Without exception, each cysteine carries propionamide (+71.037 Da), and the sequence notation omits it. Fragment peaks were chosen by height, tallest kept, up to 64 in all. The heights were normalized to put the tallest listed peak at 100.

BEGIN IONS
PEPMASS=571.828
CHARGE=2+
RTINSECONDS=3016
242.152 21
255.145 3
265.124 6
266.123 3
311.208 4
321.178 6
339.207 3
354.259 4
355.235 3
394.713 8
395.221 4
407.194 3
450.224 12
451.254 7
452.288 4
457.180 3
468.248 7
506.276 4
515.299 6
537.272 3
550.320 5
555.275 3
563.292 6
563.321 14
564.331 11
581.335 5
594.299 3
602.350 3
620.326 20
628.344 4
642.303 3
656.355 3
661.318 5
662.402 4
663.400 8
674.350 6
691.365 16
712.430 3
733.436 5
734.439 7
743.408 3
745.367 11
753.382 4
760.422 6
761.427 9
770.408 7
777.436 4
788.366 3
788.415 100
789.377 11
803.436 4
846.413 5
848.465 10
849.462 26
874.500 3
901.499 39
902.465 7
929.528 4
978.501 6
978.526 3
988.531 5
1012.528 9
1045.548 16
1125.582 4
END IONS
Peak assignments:
mz,ion
321.178,y_3
450.224,y_4
620.326,y_6
691.365,y_7
788.415,y_8
394.713,y_8^2+
901.499,y_9
451.254,y_9^2+
242.152,b_2
355.235,b_3
452.288,b_4
770.408,y_8-H2O
1012.528,y_10-NH3
506.276,y_10-H2O^2+
978.526,b_10-H2O
468.248,int(PAGLE)
555.275,int(PAGLES)
Match: LQLPAGLESSK
Certainty: 99%
Modified residues: none | Molecular formula: C50H87N13O17 | Theoretical neutral mass: 1141.6343 Da | Matched intensity: 49% | Protein match: Protein FAM171A1 (FAM171A1, Q5VUB5) | Residues: 342-352 | Organism: Homo sapiens | Measured neutral mass: 1141.641 Da | Residues whose order the peaks leave open: L1-Q2, G6-L7, S9-K11

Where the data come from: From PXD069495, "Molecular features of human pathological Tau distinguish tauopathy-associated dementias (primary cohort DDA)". Organism(s): Homo sapiens. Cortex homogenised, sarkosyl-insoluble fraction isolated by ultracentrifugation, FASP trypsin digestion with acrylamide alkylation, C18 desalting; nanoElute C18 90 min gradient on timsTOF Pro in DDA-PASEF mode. The sample: material: cerebral cortex; clinical group: chronic traumatic encephalopathy; extract: sarkosyl-insoluble fraction. The digest was prepared with trypsin. Tandem mass spectra were obtained on timsTOF Pro.